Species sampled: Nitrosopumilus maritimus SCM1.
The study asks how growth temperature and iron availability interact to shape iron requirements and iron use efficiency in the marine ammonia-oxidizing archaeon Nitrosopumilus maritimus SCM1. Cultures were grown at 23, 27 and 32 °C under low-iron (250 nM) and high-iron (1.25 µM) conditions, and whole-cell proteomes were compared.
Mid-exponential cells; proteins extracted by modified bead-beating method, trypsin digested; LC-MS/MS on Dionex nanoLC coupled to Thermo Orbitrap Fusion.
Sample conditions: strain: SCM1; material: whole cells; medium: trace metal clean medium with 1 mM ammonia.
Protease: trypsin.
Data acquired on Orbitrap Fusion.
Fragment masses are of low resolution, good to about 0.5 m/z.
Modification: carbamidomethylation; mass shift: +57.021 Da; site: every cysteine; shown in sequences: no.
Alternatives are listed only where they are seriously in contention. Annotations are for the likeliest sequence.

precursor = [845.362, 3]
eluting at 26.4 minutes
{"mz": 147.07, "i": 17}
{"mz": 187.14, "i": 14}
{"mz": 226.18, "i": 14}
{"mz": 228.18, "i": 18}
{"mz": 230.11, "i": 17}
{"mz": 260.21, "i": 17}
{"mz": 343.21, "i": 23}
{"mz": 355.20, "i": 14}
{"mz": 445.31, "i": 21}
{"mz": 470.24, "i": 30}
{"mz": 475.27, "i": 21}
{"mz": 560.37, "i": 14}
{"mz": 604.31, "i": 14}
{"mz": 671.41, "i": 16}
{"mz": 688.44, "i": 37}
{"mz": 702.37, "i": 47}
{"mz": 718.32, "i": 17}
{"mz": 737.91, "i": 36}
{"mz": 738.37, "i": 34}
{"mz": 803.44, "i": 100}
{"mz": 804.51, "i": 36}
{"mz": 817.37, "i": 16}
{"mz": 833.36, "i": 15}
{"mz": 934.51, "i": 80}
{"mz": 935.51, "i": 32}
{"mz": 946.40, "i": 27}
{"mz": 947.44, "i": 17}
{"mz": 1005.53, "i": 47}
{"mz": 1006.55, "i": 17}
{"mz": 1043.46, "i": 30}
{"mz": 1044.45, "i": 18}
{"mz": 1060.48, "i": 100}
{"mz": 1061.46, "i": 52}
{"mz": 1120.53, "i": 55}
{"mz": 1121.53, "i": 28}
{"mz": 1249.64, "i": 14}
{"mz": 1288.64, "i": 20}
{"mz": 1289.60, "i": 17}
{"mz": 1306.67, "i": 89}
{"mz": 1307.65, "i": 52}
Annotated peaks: y1 +K at 147.07 | y2 +L at 260.21 | y4 +NA at 445.31 | y5 +D at 560.37 | y6 +Q at 688.44 | y7 +D at 803.44 | y8 +M at 934.51 | y9 +A at 1005.53 | y10 +D at 1120.53 | y11 +E at 1249.64 | y12 +G at 1306.67 | y14++ +PA at 737.91 | b2 +IN at 228.18 | b3 +D at 343.21 | b6 +PDF at 702.37 | b7 +D at 817.37 | b8 +E at 946.40 | b9 +N at 1060.48 | y6-NH3 at 671.41 | b9-NH3 at 1043.46 | y7 iso1 at 804.51 | y8 iso1 at 935.51 | b8 iso1 at 947.44 | y9 iso1 at 1006.55 | b9-NH3 iso1 at 1044.45 | b9 iso1 at 1061.46 | y10 iso1 at 1121.53 | y12 iso1 at 1307.65
Likeliest peptide: INDPDFDENPAGEDAMDQDNALK
ID confidence: 0.99
Also possible: none
PTMs: none | Matched intensity: 82% | Bonds covered: 17 of 22 | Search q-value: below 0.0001 | Protein match: Uncharacterized protein (Nmar_1547, A9A4Y9) | Protein positions: 1075-1097 | Measured neutral mass: 2533.064 Da | Stretches of unproven order: I1-N2, P4-F6, P10-A11, N20-A21